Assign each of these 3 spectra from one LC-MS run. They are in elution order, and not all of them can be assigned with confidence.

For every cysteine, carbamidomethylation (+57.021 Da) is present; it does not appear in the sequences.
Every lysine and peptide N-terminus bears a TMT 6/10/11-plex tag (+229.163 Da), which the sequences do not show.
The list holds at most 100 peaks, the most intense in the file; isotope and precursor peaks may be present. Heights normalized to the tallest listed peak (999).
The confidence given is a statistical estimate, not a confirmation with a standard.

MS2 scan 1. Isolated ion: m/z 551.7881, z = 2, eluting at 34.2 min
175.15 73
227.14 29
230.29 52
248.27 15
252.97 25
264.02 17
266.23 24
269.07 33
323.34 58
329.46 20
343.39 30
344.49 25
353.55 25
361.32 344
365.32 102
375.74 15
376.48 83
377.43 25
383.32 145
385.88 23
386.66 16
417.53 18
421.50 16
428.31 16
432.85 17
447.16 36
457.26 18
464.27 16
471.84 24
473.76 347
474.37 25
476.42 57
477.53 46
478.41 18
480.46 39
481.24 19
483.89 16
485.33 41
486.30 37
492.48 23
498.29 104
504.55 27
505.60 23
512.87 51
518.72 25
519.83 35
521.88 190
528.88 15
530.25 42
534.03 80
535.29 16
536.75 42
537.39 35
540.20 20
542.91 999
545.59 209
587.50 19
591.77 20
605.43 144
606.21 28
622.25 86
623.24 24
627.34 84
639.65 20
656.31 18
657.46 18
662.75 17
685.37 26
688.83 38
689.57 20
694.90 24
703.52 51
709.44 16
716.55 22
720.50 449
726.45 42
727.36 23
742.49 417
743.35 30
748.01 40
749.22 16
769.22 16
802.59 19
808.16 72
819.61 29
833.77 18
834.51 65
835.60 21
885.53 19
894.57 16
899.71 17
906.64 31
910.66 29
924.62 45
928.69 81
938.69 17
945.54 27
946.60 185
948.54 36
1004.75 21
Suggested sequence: FVEDVSR with a sodium ion in place of a proton (+21.982 Da); the site is not settled
Reliability: 0.90
Peak identities: 175.15 = y1; 361.32 = y3; 476.42 = b2; 498.29 = y4; 542.91 = p-H2O^2+; 605.43 = b3; 627.34 = y5; 726.45 = y6; 727.36 = y6 iso1; 742.49 = b4; 743.35 = b4 iso1; 928.69 = b6

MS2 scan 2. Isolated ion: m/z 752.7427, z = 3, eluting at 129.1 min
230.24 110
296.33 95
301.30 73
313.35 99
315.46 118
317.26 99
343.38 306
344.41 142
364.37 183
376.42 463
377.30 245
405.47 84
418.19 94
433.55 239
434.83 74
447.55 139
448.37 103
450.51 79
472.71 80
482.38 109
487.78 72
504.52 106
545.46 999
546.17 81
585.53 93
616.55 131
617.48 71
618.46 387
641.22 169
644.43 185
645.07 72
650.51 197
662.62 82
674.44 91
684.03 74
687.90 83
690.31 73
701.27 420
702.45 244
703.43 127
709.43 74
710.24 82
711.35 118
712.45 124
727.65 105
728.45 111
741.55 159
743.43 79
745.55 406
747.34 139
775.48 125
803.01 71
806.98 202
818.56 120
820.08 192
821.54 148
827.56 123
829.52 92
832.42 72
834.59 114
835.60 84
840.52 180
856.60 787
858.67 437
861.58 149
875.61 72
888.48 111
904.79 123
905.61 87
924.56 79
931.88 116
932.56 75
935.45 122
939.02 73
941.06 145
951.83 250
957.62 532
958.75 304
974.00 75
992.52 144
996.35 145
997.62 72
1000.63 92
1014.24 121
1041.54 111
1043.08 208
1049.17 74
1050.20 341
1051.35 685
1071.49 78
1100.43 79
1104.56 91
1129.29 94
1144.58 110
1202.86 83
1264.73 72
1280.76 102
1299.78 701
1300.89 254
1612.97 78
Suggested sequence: no peptide assigned

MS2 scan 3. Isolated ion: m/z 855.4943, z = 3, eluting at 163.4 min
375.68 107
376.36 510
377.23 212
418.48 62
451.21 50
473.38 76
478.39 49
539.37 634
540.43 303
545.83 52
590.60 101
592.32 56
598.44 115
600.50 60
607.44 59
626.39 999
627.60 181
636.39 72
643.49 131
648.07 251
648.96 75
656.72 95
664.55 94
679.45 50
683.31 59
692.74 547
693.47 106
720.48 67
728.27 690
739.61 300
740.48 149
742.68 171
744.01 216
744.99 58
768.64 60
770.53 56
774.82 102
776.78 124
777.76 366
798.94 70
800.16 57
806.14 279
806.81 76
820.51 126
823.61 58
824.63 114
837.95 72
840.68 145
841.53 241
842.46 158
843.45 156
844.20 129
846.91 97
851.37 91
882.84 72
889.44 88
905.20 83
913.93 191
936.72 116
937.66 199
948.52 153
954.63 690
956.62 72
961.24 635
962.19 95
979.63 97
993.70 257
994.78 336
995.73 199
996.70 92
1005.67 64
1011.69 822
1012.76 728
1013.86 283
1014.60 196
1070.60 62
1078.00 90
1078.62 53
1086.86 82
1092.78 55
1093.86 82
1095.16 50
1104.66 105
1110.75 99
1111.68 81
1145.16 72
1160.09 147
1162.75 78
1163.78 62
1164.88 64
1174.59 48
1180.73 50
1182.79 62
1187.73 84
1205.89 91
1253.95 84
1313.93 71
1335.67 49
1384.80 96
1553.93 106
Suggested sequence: GITAAVVIN[+0.9840]GSVAAVGNTISYK
Reliability: 0.90
Peak identities: 376.36 = y1; 473.38 = a3; 539.37 = y2; 540.43 = y2 iso1; 598.44 = b11-H2O^2+; 607.44 = b11^2+; 626.39 = y3; 643.49 = b5; 648.07 = b12-H2O^2+; 692.74 = b13^2+; 728.27 = b14^2+; 739.61 = y4 or y13-H2O^2+; 768.64 = b15-H2O^2+; 777.76 = b15^2+; 806.14 = y14^2+ or b16^2+; 840.68 = y5; 841.53 = b7; 842.46 = b7 iso1; 936.72 = b8-H2O or y6-H2O; 937.66 = y6-NH3 or b8-NH3; 954.63 = y6 or b8; 961.24 = b19-H2O^2+; 1011.69 = y7; 1095.16 = b21^2+; 1110.75 = y8; 1111.68 = y8 iso1; 1553.93 = b15

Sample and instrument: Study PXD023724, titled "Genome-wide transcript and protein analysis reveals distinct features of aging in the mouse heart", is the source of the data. Organism of origin: Mus musculus. Whole hearts lysed in SDS buffer, reduced/alkylated, methanol/chloroform precipitated, Lys-C/trypsin digested, TMT 10-plex labelled, basic reversed-phase fractionated into 24 fractions, LC-MS/MS on Orbitrap Fusion. The digesting enzyme was trypsin. Which instrument and fragmentation? Orbitrap Fusion and CID. Fragment m/z values are accurate only to about 0.5.